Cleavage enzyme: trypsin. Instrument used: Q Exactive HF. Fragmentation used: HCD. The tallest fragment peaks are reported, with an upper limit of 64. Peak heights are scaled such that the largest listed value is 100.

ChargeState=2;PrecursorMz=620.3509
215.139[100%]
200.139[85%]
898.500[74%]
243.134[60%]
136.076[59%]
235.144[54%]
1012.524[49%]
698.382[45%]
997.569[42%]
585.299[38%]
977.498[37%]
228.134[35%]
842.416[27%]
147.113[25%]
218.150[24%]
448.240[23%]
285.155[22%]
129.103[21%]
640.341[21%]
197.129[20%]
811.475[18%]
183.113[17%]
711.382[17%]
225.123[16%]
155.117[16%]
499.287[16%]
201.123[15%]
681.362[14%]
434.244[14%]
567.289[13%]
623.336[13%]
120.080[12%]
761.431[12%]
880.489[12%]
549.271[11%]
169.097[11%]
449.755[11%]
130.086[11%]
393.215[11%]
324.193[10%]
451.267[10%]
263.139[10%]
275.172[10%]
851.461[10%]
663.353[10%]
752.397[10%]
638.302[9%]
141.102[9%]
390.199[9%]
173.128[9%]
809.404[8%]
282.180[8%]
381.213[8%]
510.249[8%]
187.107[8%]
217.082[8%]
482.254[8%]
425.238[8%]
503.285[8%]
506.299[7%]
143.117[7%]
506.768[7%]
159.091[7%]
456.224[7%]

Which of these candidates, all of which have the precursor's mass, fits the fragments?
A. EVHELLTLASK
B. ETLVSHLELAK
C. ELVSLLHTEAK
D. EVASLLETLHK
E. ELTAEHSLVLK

Candidate C. How many b and y ions does each candidate match? 2 for A, 2 for B, 11 for C, 2 for D and 4 for E.

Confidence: 0.99
Fragment ions:
- 215.139: a2
- 200.139: y2-H2O
- 898.500: y8
- 243.134: b2
- 698.382: y6
- 997.569: y9
- 585.299: y5
- 147.113: y1
- 218.150: y2
- 448.240: y4
- 129.103: y1-H2O
- 811.475: y7
- 225.123: b2-H2O
- 499.287: y9++
- 201.123: y2-NH3
- 681.362: y6-NH3
- 567.289: y5-H2O
- 880.489: y8-H2O
- 169.097: internal-VS-H2O
- 449.755: y8++
- 130.086: y1-NH3
- 324.193: b3-H2O
- 451.267: internal-SLLH
- 187.107: internal-VS